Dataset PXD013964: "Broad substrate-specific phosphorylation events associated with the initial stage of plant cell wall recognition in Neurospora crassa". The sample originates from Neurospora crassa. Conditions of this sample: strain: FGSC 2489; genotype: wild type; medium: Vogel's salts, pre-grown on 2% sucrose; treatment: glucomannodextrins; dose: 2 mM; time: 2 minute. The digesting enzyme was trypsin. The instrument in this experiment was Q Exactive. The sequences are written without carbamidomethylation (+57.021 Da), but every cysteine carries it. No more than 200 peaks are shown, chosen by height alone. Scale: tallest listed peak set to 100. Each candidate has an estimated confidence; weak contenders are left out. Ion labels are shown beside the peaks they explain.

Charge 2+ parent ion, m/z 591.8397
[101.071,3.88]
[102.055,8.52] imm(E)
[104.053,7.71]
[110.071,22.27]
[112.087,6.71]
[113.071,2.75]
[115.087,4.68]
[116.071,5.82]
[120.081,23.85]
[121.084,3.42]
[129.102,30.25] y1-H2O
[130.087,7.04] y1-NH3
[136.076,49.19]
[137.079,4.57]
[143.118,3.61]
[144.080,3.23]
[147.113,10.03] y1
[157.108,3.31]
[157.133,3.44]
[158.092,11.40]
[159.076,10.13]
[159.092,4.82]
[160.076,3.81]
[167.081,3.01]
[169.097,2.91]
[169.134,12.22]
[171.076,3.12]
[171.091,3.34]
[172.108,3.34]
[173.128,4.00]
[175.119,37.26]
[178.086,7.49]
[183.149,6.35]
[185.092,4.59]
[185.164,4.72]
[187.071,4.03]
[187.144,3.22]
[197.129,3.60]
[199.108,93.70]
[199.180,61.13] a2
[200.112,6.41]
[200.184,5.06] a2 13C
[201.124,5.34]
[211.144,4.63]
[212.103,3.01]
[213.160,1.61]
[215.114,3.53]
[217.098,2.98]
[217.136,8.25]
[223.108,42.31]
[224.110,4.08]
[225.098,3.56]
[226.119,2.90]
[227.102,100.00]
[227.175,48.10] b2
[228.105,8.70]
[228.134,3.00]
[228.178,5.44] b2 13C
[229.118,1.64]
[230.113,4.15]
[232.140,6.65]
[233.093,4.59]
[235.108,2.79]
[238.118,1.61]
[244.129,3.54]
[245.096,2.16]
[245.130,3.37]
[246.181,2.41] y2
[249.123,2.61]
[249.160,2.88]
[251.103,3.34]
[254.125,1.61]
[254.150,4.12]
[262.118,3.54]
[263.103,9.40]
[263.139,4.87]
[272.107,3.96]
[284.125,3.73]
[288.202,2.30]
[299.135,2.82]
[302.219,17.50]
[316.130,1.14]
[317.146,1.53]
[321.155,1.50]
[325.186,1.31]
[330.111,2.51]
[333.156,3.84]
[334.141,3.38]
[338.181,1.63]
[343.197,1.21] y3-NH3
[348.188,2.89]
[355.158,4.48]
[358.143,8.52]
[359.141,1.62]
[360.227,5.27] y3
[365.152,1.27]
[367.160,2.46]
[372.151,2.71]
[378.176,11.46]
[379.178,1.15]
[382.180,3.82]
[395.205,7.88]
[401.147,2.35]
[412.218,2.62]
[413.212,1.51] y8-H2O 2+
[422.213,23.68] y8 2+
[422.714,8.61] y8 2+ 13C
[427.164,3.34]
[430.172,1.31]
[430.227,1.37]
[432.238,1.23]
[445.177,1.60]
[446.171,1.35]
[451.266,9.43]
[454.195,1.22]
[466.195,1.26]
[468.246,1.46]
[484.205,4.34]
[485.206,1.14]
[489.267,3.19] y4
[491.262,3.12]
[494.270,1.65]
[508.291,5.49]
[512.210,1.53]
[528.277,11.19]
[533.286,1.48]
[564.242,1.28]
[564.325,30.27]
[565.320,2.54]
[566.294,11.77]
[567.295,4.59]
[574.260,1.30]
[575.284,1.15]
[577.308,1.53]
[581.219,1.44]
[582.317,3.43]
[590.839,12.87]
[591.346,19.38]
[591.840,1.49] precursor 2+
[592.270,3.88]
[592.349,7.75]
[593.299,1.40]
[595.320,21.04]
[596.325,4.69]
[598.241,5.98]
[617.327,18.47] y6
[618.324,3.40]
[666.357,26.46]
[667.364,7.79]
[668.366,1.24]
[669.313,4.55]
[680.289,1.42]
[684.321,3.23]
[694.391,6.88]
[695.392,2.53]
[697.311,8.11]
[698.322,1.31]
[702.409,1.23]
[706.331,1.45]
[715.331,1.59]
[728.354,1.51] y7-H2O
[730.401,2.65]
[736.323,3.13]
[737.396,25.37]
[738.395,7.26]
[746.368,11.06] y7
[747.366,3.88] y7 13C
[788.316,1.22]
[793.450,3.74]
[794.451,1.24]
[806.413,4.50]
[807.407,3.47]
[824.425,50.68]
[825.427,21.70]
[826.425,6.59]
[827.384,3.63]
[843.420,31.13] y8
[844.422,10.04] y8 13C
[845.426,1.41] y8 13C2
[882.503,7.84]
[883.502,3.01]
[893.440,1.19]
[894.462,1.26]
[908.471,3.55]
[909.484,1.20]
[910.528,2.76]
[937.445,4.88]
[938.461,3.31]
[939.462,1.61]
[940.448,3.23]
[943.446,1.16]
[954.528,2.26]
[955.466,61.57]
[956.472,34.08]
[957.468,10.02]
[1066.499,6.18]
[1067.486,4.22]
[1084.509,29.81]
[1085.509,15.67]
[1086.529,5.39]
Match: LILPEGAENVK [0.99]
Chemical formula: C53H91N13O17 | Calculated monoisotopic mass: 1181.6656 Da | Explained intensity: 18% | Bond coverage: 8 of 10 | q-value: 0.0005 | From protein: Dolichyl-diphosphooligosaccharide--protein glycosyltransferase subunit 1 (NCU02541, Q7SHS3) | Taxon: Neurospora crassa | Precursor neutral mass: 1181.665 Da